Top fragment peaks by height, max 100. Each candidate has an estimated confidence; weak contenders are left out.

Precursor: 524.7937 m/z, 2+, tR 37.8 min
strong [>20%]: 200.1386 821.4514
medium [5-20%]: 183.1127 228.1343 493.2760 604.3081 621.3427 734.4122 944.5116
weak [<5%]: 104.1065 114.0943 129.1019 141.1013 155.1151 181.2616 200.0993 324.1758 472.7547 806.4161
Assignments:
129.1019 y1-H2O
200.1386 a2
228.1343 b2
493.2760 y4
604.3081 y5-NH3
621.3427 y5
734.4122 y6
821.4514 y7
Putative IDs:
1) NISLQAQFK 0.99
Mods: none
Precursor mass error: +1.5 ppm
Bonds covered: 4 of 8
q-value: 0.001
Source protein: RE72291p (GM130, Q8IGK8)
Location: 373-381
Taxon: Drosophila melanogaster
Neutral mass: 1047.573 Da
Residues the ladder does not order: N1-I2, A6-K9

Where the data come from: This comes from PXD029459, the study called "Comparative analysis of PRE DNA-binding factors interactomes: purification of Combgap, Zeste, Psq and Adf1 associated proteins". The sample analysed here came from Drosophila melanogaster. Affinity purification coupled to mass spectrometry was used to identify proteins associated with four Polycomb Response Element DNA-binding factors (Combgap, Psq, Zeste and Adf1) in Drosophila. Nuclear extracts from S2 cells were immunoprecipitated with polyclonal antibodies against each factor or with non-immune rabbit IgG as a control, each in triplicate. Experimental condition: strain: S2 cells; material: nuclear extract; extract: immunoprecipitation eluate. Proteolysis was carried out with trypsin. MS instrument: Orbitrap Fusion Lumos.